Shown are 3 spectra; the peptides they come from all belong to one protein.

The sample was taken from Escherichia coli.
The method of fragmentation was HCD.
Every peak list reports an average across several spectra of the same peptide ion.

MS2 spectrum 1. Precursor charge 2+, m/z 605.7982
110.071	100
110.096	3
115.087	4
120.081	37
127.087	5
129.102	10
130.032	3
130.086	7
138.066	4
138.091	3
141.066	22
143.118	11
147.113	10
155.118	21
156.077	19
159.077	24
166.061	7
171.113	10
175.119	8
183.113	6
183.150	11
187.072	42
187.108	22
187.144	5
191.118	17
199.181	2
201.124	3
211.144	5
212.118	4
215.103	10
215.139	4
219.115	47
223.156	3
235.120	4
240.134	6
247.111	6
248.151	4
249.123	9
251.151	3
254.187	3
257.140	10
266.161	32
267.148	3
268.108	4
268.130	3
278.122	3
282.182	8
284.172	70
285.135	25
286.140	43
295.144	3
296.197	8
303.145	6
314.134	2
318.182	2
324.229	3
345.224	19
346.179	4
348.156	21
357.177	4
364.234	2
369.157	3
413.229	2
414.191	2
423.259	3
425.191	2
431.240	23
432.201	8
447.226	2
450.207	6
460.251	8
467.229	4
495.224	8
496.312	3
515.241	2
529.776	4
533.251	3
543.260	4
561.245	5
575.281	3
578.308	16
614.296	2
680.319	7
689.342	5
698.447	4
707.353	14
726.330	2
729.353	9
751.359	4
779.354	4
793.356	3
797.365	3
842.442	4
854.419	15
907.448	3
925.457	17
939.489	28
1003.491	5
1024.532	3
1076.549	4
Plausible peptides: {"ADVAFEFFHK": "99%"}
Fragment ions: y1 = 147.113; y2 = 284.172; y3 = 431.240; y4 = 578.308; y5 = 707.353; y6 = 854.419; y7 = 925.457; y8 = 1024.532; b2 = 187.072; b3 = 286.140; b4 = 357.177; y1-H2O = 129.102; y1-NH3 = 130.086; y2-H2O = 266.161; y2-NH3 = 267.148; y3-H2O = 413.229; y5-H2O = 689.342; y7-H2O = 907.448; b3-H2O = 268.130; a2 = 159.077; internal VA-CO = 143.118; internal VA = 171.113; internal DV-CO = 187.108; internal AF-CO = 191.118; internal DV = 215.103; internal AF = 219.115; internal FH-CO = 257.140; internal FH = 285.135; internal FF = 295.144; internal VAF = 318.182; internal AFE = 348.156; internal FFH = 432.201; internal VAFE = 447.226; internal AFEF = 495.224; internal EFFH = 561.245; immonium H = 110.071; immonium F = 120.081

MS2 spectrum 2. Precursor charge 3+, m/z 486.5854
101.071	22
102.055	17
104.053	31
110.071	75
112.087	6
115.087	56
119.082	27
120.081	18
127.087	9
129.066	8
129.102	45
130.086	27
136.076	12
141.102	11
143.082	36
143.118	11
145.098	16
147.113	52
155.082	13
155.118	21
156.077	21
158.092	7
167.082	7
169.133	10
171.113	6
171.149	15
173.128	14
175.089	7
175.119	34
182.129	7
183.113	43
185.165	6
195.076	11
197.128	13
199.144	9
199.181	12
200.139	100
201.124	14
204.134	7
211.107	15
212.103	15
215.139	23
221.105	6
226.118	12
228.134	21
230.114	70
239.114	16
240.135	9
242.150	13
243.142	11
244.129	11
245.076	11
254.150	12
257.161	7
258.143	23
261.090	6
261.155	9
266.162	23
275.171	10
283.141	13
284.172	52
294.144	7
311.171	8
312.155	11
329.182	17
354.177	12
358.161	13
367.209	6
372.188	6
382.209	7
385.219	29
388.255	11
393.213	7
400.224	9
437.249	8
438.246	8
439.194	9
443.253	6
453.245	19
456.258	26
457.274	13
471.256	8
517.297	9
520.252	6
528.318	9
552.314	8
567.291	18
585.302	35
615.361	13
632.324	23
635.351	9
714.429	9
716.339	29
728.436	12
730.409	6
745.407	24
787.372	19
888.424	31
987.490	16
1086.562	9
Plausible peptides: {"AATQVVTAMEATHK": "99%"}
Fragment ions: y1 = 147.113; y2 = 284.172; y3 = 385.219; y4 = 456.258; y5 = 585.302; y6 = 716.339; y7 = 787.372; y8 = 888.424; y9 = 987.490; y10 = 1086.562; b2 = 143.082; b3 = 244.129; b4 = 372.188; b5 = 471.256; y1-H2O = 129.102; y1-NH3 = 130.086; y2-H2O = 266.162; y3-H2O = 367.209; y4-H2O = 438.246; y5-H2O = 567.291; b3-H2O = 226.118; b4-H2O = 354.177; b5-H2O = 453.245; b6-H2O = 552.314; a2 = 115.087; internal TQV-H2O = 311.171; internal TQV = 329.182; internal ATQV = 400.224; internal EATH = 439.194; immonium Q = 101.071; immonium E = 102.055; immonium M = 104.053; immonium H = 110.071

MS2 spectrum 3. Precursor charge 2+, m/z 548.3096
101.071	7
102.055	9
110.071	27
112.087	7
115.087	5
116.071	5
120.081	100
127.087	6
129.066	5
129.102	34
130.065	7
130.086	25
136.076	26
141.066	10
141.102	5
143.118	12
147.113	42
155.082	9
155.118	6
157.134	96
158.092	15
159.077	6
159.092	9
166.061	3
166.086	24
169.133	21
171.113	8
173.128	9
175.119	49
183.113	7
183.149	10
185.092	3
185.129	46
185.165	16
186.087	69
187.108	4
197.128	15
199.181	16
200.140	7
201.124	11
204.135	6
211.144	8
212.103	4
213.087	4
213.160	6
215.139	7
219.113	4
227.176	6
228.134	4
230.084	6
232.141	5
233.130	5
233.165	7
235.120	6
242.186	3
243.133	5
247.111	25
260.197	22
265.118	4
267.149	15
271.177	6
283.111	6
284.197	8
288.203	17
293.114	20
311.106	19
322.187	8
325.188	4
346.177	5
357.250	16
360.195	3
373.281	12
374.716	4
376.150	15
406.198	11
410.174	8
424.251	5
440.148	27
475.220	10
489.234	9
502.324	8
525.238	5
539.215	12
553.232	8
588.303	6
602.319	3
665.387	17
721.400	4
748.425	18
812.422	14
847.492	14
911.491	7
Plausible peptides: {"ALVM[Oxidation]YEILK": "99%"}
Fragment ions: y1 = 147.113; y2 = 260.197; y3 = 373.281; y4 = 502.324; y5 = 665.387; y6 = 812.422; y7 = 911.491; b2 = 185.129; b3 = 284.197; y1-H2O = 129.102; y1-NH3 = 130.086; y2-H2O = 242.186; y6-CH4SO = 748.425; y7-CH4SO = 847.492; a2 = 157.134; internal LVM[Oxidation] = 360.195; internal YEI = 406.198; internal VM[Oxidation]Y = 410.174; internal M[Oxidation]YE = 440.148; internal VM[Oxidation]YE = 539.215; internal M[Oxidation]YEI = 553.232; immonium E = 102.055; immonium Y = 136.076

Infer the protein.
Xylose isomerase (xylA, P00944).

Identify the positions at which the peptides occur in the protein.
ADVAFEFFHK (83-92), AATQVVTAMEATHK (166-179), ALVMYEILK (319-327).

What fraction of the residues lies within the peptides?
That is 33 of 440 residues, so 8%.